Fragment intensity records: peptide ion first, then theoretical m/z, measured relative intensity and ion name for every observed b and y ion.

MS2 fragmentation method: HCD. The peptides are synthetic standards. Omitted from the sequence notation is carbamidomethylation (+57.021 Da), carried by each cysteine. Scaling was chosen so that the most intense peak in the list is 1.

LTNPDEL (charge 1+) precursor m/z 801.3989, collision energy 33
215.139 <0.05> [b2] 261.145 <0.09> [y2] 329.182 <0.07> [b3] 376.171 <0.07> [y3] 426.235 <0.03> [b4]
473.224 <1.00> [y4] 541.262 <0.07> [b5] 587.267 <0.13> [y5] 670.304 <0.06> [b6]

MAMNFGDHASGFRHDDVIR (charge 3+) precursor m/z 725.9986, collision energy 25
175.119 <0.07> [y1] 203.085 <0.36> [b2] 334.125 <0.08> [b3] 387.271 <0.17> [y3] 448.168 <0.08> [b4]
502.298 <0.07> [y4] 595.237 <0.06> [b5] 601.307 <0.06> [y10^2] 617.325 <0.02> [y5] 636.826 <0.15> [y11^2]
705.355 <0.50> [y12^2] 762.869 <0.10> [y13^2] 791.379 <1.00> [y14^2] 837.849 <0.05> [b15^2] 864.914 <0.70> [y15^2]
895.362 <0.10> [b16^2] 904.344 <0.04> [b8] 921.935 <0.88> [y16^2] 987.455 <0.78> [y17^2] 1022.974 <0.28> [y18^2]

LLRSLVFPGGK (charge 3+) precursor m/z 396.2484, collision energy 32
147.113 <0.08> [y1] 179.608 <0.23> [y4^2] 204.134 <0.22> [y2] 227.175 <0.01> [b2] 253.142 <0.04> [y5^2]
261.156 <0.44> [y3] 292.200 <0.01> [b5^2] 358.208 <1.00> [y4] 359.218 <0.15> [y7^2] 383.277 <0.06> [b3]
470.309 <0.12> [b4] 480.785 <0.03> [y9^2] 505.277 <0.18> [y5] 537.327 <0.06> [y10^2] 583.393 <0.45> [b5]
604.345 <0.02> [y6] 682.461 <0.52> [b6] 829.529 <0.04> [b7]

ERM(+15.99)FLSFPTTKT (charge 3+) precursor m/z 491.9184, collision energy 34
120.066 <0.11> [y1] 175.108 <0.02> [y3^2] 217.097 <0.03> [b3^2] 248.160 <0.30> [y2] 274.158 <0.72> [y5^2]
286.151 <0.06> [b2] 290.631 <0.03> [b4^2] 347.173 <0.03> [b5^2] 347.692 <0.03> [y6^2] 349.208 <0.25> [y3]
390.689 <0.06> [b6^2] 433.186 <0.18> [b3] 450.256 <0.29> [y4] 547.309 <1.00> [y5] 580.255 <0.50> [b4]
693.339 <0.15> [b5] 694.377 <0.10> [y6] 780.371 <0.34> [b6] 927.439 <0.08> [b7]

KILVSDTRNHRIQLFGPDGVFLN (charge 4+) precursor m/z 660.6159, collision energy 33
133.061 <0.63> [y1] 242.186 <0.07> [b2] 246.145 <0.27> [y2] 355.270 <0.04> [b3] 393.213 <0.05> [y3]
454.339 <0.01> [b4] 608.020 <0.02> [b15^3] 627.027 <0.12> [b16^3] 656.398 <0.13> [b6] 659.378 <0.02> [b17^3]
697.720 <0.21> [b18^3] 716.727 <1.00> [b19^3] 749.750 <0.26> [b20^3] 781.450 <0.02> [b13^2] 798.773 <0.04> [b21^3]
911.526 <0.06> [b15^2] 940.037 <0.11> [b16^2] 1046.077 <0.15> [b18^2] 1074.587 <0.89> [b19^2] 1124.121 <0.38> [b20^2]
1197.656 <0.05> [b21^2]